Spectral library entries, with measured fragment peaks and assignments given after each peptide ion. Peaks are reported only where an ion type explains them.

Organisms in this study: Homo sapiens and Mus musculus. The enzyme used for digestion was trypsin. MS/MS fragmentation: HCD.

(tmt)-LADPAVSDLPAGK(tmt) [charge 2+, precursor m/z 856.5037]
169.096 3 internal-PA
230.170 54 intact tag
268.164 2 internal-PAV
284.125 2 internal-ADP
315.259 12 a1
343.254 19 b1
376.275 12 y1
386.298 2 a2
414.291 14 b2
433.297 12 y2
470.225 3 internal-PAVSD
504.337 3 y3
529.318 100 b3
601.387 57 y4
626.374 2 b4
669.414 3 a5
697.407 11 b5
714.470 23 y5
796.475 8 b6
829.500 5 y6
883.505 1 b7
916.527 11 y7
998.532 19 b8
1015.602 4 y8
1111.621 5 b9
1183.683 27 y10
1298.716 2 y11
1369.749 3 y12
How sure: 99%

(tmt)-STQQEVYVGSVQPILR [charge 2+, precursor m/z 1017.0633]
136.075 12 imm. Y
175.119 42 y1
183.149 9 internal-PI-CO
211.144 12 internal-PI
226.119 7 internal-QP
230.170 100 intact tag
263.138 6 internal-VY
271.176 17 y2-NH3
288.203 9 y2
289.207 19 a1
317.203 34 b1
390.255 16 a2
401.287 5 y3
418.250 26 b2
481.313 17 y4-NH3
498.340 22 y4
518.312 10 a3
546.308 28 b3
626.400 5 y5
646.374 15 a4
674.367 24 b4
775.413 16 a5
803.409 63 b5
869.520 26 y8
874.477 6 a6
902.478 42 b6
968.587 13 y9
1008.554 17 precursor-NH3 2+
1065.541 28 b7
1131.646 22 y10
1132.654 30 y10 isotope
1164.617 11 b8
1230.715 12 y11
1359.753 10 y12
1535.798 5 b12
1598.843 6 y14-NH3
1599.839 8 y14-NH3 isotope
How sure: 99%

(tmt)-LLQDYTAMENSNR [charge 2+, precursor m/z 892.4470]
136.076 3 imm. Y
158.092 5 y1-NH3
175.118 15 y1
230.170 100 intact tag
272.139 5 y2-NH3
315.259 24 a1
343.254 38 b1
357.177 4 internal-LQD
428.344 6 a2
456.338 14 b2
490.239 13 y4
556.397 4 a3
584.397 6 b3
619.276 4 y5
699.426 26 b4
862.490 7 b5
883.949 5 precursor-NH3 2+
922.411 4 y8
945.529 6 b6-H2O
963.534 9 b6
1016.566 4 b7-H2O
1034.570 8 b7
1068.438 7 y9-NH3
1085.472 30 y9
1200.505 7 y10
1441.644 14 y12
1609.754 6 b12
How sure: 99%

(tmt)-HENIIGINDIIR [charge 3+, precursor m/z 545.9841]
110.071 7 imm. H
143.117 5 internal-IG-CO
158.092 1 y1-NH3
171.112 3 internal-IG
175.118 14 y1
184.118 2 b1 2+
199.180 2 internal-II-CO
200.139 2 internal-NI-CO
226.082 2 internal-EN-H2O
227.175 1 internal-II
228.134 1 internal-NI
230.077 5 internal-ND
230.170 6 intact tag
244.092 2 internal-EN
248.639 12 b2 2+
271.176 5 y2-NH3
285.155 2 internal-GIN
288.203 4 y2
296.655 4 b3-H2O 2+
297.149 4 b3-NH3 2+
305.660 100 b3 2+
339.235 3 a1
343.161 7 internal-IND
353.200 1 b4-H2O 2+
362.202 14 b4 2+
367.229 21 b1
384.259 2 y3-NH3
400.182 9 internal-GIND
401.285 22 y3
438.741 1 b6-NH3 2+
456.244 1 internal-INDI
496.270 24 b2
499.290 1 y4-NH3
516.313 6 y4
582.319 7 a3
610.314 78 b3
613.329 4 y5-NH3
626.361 2 y11-H2O 2+
630.356 25 y5
695.403 19 a4
722.404 1 b11-H2O 2+
723.397 31 b4
743.439 9 y6
783.434 5 y7-NH3
800.460 94 y7
836.479 2 b5
893.497 6 b6
896.523 1 y8-NH3
913.544 26 y8
1026.630 2 y9
How sure: 99%